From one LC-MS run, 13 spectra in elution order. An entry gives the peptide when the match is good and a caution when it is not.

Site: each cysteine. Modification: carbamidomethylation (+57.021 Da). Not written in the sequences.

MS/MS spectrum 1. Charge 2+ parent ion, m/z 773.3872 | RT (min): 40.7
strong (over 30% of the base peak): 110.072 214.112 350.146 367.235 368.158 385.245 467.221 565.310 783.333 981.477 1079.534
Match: ETHVVAASADGFVSR
Confidence in the match: 60%
Matched peaks:
  565.310 y5
  1079.534 y11
  368.158 b3
  467.221 b4
  981.477 b10
  350.146 b3-H2O
  110.072 immonium H

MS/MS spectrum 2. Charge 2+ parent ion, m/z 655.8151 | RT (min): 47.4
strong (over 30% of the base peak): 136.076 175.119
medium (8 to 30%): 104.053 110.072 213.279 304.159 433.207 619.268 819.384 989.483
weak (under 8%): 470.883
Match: TGYGLTVADEER
Confidence in the match: 99%
Matched peaks:
  175.119 y1
  304.159 y2
  433.207 y3
  619.268 y5
  819.384 y7
  989.483 y9
  136.076 immonium Y

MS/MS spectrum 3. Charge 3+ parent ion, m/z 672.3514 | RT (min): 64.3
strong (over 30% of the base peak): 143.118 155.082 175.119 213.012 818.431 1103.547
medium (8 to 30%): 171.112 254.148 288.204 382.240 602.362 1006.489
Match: GICSIKPGVPGMSENITVR
Confidence in the match: 90%
Matched peaks:
  175.119 y1
  602.362 y5
  818.431 y7
  1006.489 y9
  1103.547 y10
  171.112 b2
  143.118 a2
  155.082 internal PG
  254.148 internal PGV

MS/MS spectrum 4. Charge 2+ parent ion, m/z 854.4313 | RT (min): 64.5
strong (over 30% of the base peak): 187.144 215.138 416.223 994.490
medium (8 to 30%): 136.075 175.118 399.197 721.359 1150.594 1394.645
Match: TIVDEGVSSVYAAPGSR
Confidence in the match: 90%
Matched peaks:
  175.118 y1
  416.223 y4
  721.359 y7
  994.490 y10
  1394.645 y14
  215.138 b2
  399.197 y4-NH3
  187.144 a2
  136.075 immonium Y

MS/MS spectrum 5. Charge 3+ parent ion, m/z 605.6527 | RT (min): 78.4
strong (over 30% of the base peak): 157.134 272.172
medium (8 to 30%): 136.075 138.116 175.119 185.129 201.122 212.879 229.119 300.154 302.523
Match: ALDILFQADVRGDEPR
Confidence in the match: 90%
Matched peaks:
  175.119 y1
  272.172 y2
  185.129 b2
  300.154 b3
  157.134 a2
  201.122 internal LD-CO
  229.119 internal LD

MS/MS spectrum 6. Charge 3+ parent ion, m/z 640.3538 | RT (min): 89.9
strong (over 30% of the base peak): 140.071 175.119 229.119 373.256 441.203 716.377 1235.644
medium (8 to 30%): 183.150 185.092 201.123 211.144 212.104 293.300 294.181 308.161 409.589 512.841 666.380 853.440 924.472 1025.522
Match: QTIDLLPLTAHPMDVVR
Confidence in the match: 90%
Matched peaks:
  175.119 y1
  373.256 y3
  716.377 y6
  853.440 y7
  924.472 y8
  1025.522 y9
  212.104 b2-H2O
  441.203 b4-NH3
  666.380 b6-H2O
  183.150 internal LP-CO
  201.123 internal ID-CO
  211.144 internal LP
  229.119 internal ID

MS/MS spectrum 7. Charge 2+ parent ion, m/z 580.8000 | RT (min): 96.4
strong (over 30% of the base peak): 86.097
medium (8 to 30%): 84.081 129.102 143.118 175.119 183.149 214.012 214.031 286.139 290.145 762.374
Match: GDLLPLFDDR
Confidence in the match: 90%
Matched peaks:
  175.119 y1
  290.145 y2
  762.374 y6
  286.139 b3
  86.097 immonium L/I

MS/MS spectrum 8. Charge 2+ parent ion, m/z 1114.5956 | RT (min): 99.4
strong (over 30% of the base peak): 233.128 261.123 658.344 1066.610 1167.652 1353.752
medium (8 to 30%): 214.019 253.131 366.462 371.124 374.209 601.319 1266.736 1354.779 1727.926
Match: LDDGTPYISVTPVLVGPEEVK
Confidence in the match: 90%
Matched peaks:
  601.319 y5
  658.344 y6
  1066.610 y10
  1167.652 y11
  1266.736 y12
  1353.752 y13
  233.128 internal PY-CO
  261.123 internal PY
  374.209 internal PYI

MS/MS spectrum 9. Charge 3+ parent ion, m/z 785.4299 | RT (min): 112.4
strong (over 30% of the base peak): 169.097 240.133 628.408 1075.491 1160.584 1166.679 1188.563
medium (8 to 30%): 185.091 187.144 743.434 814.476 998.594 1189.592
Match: TESVRDAATSGIPAALADLGALVR
Confidence in the match: 90%
Matched peaks:
  628.408 y6
  743.434 y7
  814.476 y8
  998.594 y10
  1166.679 y12
  1075.491 b11
  169.097 internal PA
  240.133 internal PAA

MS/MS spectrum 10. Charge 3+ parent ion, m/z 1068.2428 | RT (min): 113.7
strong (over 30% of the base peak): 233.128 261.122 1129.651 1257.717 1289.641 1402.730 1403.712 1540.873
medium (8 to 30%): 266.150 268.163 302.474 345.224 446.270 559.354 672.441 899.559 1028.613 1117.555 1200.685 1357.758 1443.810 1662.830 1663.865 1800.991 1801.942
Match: ITAPDGLHGANIELPYPSVGATEQVLLTAVR
Confidence in the match: 90%
Matched peaks:
  345.224 y3
  446.270 y4
  559.354 y5
  672.441 y6
  899.559 y8
  1028.613 y9
  1129.651 y10
  1200.685 y11
  1257.717 y12
  1443.810 y14
  1540.873 y15
  1800.991 y17
  1289.641 b13
  1402.730 b14
  1662.830 b16
  268.163 b3-H2O
  233.128 internal PY-CO
  261.122 internal PY

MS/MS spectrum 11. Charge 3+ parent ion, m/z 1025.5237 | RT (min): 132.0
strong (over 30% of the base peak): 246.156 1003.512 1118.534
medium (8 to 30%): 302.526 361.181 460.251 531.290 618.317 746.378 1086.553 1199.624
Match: VALELGGSDPFILLSTDDLDGTVQSAVDAR
Confidence in the match: 90%
Matched peaks:
  246.156 y2
  361.181 y3
  460.251 y4
  531.290 y5
  618.317 y6
  746.378 y7
  1003.512 y10
  1118.534 y11
  1086.553 b11
  1199.624 b12

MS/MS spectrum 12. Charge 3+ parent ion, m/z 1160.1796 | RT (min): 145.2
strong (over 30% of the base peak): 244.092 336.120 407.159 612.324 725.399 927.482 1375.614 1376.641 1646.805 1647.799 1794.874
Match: DAGYDVSDYCDVDPLFGTLADFDAMLAASHAR
Confidence in the match: 60%
Matched peaks:
  612.324 y6
  725.399 y7
  927.482 y9
  1646.805 y16
  244.092 b3
  407.159 b4
  336.120 internal GYD
  1647.799 y16+i

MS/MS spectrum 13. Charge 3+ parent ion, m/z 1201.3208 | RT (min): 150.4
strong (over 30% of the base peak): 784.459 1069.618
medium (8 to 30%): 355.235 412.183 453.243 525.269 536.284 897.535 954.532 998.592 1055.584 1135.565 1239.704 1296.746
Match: VLAAFPQNLTPEQQVGDALAELGGLATLPEANIIK
Confidence in the match: 60%
Matched peaks:
  784.459 y7
  897.535 y8
  998.592 y9
  1069.618 y10
  1296.746 y13
  355.235 b4
  954.532 b9
  1055.584 b10
  412.183 internal PEAN
  453.243 internal PQNL

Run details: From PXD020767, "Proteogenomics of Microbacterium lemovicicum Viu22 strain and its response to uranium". Taxon: Microbacterium sp. LEw-1055. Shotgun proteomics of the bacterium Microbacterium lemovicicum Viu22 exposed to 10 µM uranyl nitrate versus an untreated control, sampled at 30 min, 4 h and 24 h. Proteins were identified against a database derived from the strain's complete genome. The sample: strain: Viu22. The peptides come from proteins digested with trypsin. Note that the instrument was Q Exactive HF.